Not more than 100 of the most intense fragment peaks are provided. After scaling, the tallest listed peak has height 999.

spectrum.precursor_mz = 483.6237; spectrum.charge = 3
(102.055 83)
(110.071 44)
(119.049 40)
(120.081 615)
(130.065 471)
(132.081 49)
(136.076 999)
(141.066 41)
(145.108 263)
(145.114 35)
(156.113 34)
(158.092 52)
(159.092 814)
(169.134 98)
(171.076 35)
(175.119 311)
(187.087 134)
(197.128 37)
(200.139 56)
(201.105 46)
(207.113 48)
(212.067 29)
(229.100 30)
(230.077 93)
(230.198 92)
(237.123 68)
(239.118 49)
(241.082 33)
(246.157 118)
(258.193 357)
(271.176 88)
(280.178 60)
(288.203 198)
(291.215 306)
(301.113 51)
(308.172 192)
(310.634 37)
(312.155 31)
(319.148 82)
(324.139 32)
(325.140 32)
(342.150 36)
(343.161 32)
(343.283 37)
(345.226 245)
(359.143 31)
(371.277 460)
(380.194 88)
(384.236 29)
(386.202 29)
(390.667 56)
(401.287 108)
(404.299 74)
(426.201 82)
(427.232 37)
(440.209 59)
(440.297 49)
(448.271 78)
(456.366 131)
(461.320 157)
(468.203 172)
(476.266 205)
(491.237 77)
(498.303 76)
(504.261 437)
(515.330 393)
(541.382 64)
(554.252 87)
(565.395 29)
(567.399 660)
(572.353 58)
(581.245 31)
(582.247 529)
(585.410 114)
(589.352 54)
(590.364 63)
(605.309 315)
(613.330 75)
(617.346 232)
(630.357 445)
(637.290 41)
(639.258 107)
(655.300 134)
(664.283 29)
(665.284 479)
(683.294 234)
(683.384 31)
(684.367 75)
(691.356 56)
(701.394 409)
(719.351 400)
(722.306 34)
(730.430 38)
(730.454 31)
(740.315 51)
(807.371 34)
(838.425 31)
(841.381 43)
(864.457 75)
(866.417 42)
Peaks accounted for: y1 (175.12), y2 (288.20), y3 (401.29), y4 (515.33), y5 (630.36), y6 (701.39), y7 (864.46), b1 (258.19), b2 (371.28), b4 (585.41), y1-NH3 (158.09), y2-NH3 (271.18), y4-NH3 (498.30), y5-NH3 (613.33), y6-H2O (683.38), y6-NH3 (684.37), b4-H2O (567.40), a1 (230.20), a2 (343.28), a3 (456.37), internal ADN (301.11), internal DNI (343.16), imm Y (136.08), whole tag (145.11)
ID: [iTRAQ4plex]-LLLTYADNILR
Confidence: confident
Monoisotopic mass: 1447.8520 Da
Precursor error: -1.9 ppm
Matched intensity: 38%
Bond coverage: 9 of 10
Residues whose order the peaks leave open: L3-T4

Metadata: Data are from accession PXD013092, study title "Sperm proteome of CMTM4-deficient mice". The specimen is from Mus musculus. Digestion enzyme: trypsin. The mass spectrometer was Q Exactive.